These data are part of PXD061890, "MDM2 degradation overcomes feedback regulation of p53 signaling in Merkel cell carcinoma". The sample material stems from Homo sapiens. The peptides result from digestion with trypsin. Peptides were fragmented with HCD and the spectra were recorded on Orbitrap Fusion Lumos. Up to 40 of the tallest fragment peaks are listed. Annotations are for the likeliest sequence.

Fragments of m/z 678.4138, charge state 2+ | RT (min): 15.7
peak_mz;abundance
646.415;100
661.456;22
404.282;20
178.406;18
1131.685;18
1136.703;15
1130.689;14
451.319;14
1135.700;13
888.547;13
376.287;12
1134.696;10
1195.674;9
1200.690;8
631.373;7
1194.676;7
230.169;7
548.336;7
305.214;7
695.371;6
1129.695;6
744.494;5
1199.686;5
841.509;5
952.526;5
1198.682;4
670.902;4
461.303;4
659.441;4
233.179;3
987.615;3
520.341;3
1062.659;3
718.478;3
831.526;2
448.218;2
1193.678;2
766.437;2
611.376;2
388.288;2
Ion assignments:
tag ion 305.214
a(1) 376.287
b(1) 404.282
y(1) 451.319
b(2) 461.303
a(3) 520.341
b(3) 548.336
b(4)-CH4SO 631.373
precursor-CH4SO 2+ 646.415
y(3) 661.456
b(4) 695.371
y(4)-CH4SO 744.494
y(5)-CH4SO 831.526
b(6)-CH4SO 841.509
y(6)-CH4SO 888.547
ID: (tmtpro)-VGSM(ox)PLK(tmtpro), very high, 99%
PTMs: a TMTpro tag on the N-terminus, oxidation on M4 and a TMTpro tag on K7
Molecular formula: C48[13C]14H108N10[15N]4O16S
Calculated monoisotopic mass: 1354.8140 Da
Precursor mass error: -0.7 ppm
Backbone bonds with an ion: 5 of 6
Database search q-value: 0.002
Source protein: Exosome complex component CSL4 (EXOSC1, Q9Y3B2)
Position in protein: 90-96
Taxon: Homo sapiens
Cleavage: one end was not made by the enzyme